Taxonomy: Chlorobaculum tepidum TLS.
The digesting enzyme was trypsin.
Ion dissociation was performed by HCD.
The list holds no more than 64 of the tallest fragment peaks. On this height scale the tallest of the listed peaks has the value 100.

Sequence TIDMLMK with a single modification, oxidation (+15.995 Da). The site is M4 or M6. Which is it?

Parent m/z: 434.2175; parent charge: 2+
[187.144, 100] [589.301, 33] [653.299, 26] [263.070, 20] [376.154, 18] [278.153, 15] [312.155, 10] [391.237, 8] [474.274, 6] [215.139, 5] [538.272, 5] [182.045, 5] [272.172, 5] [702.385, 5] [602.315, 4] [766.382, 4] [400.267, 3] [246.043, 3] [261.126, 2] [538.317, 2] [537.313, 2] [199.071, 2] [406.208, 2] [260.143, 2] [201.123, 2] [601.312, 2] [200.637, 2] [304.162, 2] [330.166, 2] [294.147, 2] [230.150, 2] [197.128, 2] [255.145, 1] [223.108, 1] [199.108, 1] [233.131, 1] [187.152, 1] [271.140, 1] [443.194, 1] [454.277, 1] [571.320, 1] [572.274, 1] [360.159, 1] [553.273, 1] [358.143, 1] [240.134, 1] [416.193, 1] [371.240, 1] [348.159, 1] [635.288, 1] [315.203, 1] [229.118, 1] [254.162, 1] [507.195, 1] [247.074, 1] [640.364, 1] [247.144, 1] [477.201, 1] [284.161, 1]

The modification must be on M4, not on M6, to fit y_2 at 278.153, y_3 at 391.237 and b_4 at 477.201. The modification is placed on M4, which gives TIDM(ox)LMK.

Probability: 99%
Peak identities: a_2 = 187.144, b_2-H2O = 197.128, internal ID-CO = 201.123, b_2 = 215.139, internal ID = 229.118, y_2-H2O = 260.143, y_2-NH3 = 261.126, internal DM(ox) = 263.070, y_2 = 278.153, b_3-H2O = 312.155, b_3 = 330.166, internal IDM(ox) = 376.154, y_3 = 391.237, y_4-CH4SO = 474.274, b_4 = 477.201, internal DM(ox)LM = 507.195, y_4 = 538.272, b_5-H2O = 572.274, y_5-CH4SO = 589.301, y_5-H2O = 635.288, y_5 = 653.299, y_6-CH4SO = 702.385, y_6 = 766.382